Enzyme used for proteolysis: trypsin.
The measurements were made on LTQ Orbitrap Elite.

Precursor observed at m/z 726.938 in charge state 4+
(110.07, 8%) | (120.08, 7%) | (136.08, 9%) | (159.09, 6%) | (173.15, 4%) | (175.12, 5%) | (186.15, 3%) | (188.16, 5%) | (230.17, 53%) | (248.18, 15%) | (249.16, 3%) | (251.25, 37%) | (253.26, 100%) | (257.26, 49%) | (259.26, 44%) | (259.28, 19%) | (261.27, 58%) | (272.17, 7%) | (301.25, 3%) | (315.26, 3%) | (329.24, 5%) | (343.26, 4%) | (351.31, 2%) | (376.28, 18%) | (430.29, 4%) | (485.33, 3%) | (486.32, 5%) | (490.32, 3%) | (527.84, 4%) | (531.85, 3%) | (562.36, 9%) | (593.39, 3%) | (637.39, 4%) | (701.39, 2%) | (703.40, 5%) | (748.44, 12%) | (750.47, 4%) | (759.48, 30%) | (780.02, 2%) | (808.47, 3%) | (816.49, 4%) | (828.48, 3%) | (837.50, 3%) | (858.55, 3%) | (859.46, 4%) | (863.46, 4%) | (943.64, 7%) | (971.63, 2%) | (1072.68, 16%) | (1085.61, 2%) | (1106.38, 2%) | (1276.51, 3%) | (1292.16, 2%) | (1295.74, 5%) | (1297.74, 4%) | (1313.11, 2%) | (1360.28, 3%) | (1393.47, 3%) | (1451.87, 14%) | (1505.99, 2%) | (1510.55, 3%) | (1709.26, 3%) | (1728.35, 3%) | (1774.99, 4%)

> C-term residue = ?
Lysine [K].

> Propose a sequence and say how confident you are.
- [TMT6plex]-K[TMT6plex]GDVLTLLNSANK[TMT6plex]DWWK[TMT6plex] (0.99)

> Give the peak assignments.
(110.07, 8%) [unassigned] | (120.08, 7%) [unassigned] | (136.08, 9%) [unassigned] | (159.09, 6%) [imm. W] | (173.15, 4%) [unassigned] | (175.12, 5%) [unassigned] | (186.15, 3%) [unassigned] | (188.16, 5%) [unassigned] | (230.17, 53%) [whole tag] | (248.18, 15%) [unassigned] | (249.16, 3%) [unassigned] | (251.25, 37%) [unassigned] | (253.26, 100%) [unassigned] | (257.26, 49%) [unassigned] | (259.26, 44%) [unassigned] | (259.28, 19%) [unassigned] | (261.27, 58%) [unassigned] | (272.17, 7%) [unassigned] | (301.25, 3%) [unassigned] | (315.26, 3%) [unassigned] | (329.24, 5%) [unassigned] | (343.26, 4%) [unassigned] | (351.31, 2%) [unassigned] | (376.28, 18%) [y1] | (430.29, 4%) [unassigned] | (485.33, 3%) [unassigned] | (486.32, 5%) [b5²⁺] | (490.32, 3%) [unassigned] | (527.84, 4%) [b6-H2O²⁺] | (531.85, 3%) [unassigned] | (562.36, 9%) [y2] | (593.39, 3%) [b7²⁺] | (637.39, 4%) [unassigned] | (701.39, 2%) [unassigned] | (703.40, 5%) [y7²⁺] | (748.44, 12%) [y3] | (750.47, 4%) [b10²⁺] | (759.48, 30%) [b3] | (780.02, 2%) [unassigned] | (808.47, 3%) [unassigned] | (816.49, 4%) [unassigned] | (828.48, 3%) [unassigned] | (837.50, 3%) [unassigned] | (858.55, 3%) [b4] | (859.46, 4%) [unassigned] | (863.46, 4%) [y4] | (943.64, 7%) [a5] | (971.63, 2%) [b5] | (1072.68, 16%) [b6] | (1085.61, 2%) [unassigned] | (1106.38, 2%) [unassigned] | (1276.51, 3%) [unassigned] | (1292.16, 2%) [unassigned] | (1295.74, 5%) [unassigned] | (1297.74, 4%) [unassigned] | (1313.11, 2%) [unassigned] | (1360.28, 3%) [unassigned] | (1393.47, 3%) [unassigned] | (1451.87, 14%) [unassigned] | (1505.99, 2%) [unassigned] | (1510.55, 3%) [unassigned] | (1709.26, 3%) [unassigned] | (1728.35, 3%) [unassigned] | (1774.99, 4%) [unassigned]

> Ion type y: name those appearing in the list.
y1, y2, y3, y4 and y7.

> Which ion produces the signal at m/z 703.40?
m/z 703.40 = y7²⁺; the last 7 residues (ANKDWWK), charge 2+.